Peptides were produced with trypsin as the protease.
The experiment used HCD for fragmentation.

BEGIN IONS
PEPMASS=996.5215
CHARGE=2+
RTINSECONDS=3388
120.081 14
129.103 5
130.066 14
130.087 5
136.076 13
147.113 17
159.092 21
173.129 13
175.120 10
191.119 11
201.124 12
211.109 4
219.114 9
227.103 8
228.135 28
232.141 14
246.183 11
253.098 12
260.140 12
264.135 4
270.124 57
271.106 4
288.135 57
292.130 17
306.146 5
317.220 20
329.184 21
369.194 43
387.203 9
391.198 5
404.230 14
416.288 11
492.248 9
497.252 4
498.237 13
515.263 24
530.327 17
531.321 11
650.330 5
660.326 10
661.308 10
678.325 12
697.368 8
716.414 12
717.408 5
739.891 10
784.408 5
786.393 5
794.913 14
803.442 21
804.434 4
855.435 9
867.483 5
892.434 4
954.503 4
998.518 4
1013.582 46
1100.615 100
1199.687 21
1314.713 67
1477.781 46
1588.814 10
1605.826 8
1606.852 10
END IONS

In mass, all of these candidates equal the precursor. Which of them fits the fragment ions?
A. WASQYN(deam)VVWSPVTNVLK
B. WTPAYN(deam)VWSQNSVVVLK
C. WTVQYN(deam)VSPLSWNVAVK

Best fit: C

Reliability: high
Ions assigned:
- y10, 1100.615
- y12, 1314.713
- b2-H2O, 270.124
- b2, 288.135
- y13, 1477.781
- y9, 1013.582
- b3-H2O, 369.194
- int(VQ), 228.135
- b4, 515.263
- imm(W), 159.092
- y7, 803.442
- int(TVQ), 329.184
- y11, 1199.687
- y3, 317.220
- int(QY), 292.130
- y1, 147.113
- y5, 530.327
- y14-NH3 2+, 794.913
- imm(Y), 136.076
- b4-NH3, 498.237
- int(TV-CO), 173.129
- y6, 716.414
- a2, 260.140
- int(TV), 201.124
- b5, 678.325
- y4, 416.288
- y2, 246.183
- y14-NH3, 1588.814
- b5-NH3, 661.308
- b5-H2O, 660.326
- b3, 387.203
- int(TVQY), 492.248
- y14, 1605.826
- int(PLSWNV), 697.368
- y1-NH3, 130.087
- a5, 650.330
- y1-H2O, 129.103
- int(VQY), 391.198
- int(QY-CO), 264.135
- b7, 892.434
- b4-H2O, 497.252